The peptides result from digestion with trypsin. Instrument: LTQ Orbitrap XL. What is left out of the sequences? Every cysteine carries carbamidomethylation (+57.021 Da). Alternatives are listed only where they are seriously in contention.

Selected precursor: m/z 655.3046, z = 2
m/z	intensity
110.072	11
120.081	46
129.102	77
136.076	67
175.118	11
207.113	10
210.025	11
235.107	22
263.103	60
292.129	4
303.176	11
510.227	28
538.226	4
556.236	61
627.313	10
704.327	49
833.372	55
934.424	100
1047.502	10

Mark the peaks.
175.118 -> y1 +R, 303.176 -> y2 +Q, 704.327 -> y6, 833.372 -> y7 +E, 934.424 -> y8 +T, 1047.502 -> y9 +I, 263.103 -> b2 +FD, 235.107 -> a2, 120.081 -> Imm-F

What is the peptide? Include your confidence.
1) FDITESNAEQR, 95%
2) FDLTESNAEQR, 5%
These differ only by I and L, which have the same mass.

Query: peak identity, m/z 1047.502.
Identity of m/z 1047.502: y9 - the last 9 residues (ITESNAEQR), charge 1+.

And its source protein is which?
Thiol:disulfide interchange protein DsbD (dsbD-I, Q88QD3), residues 529 to 539.

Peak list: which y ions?
y1, y2, y6, y7, y8 and y9.

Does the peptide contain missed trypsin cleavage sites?
No.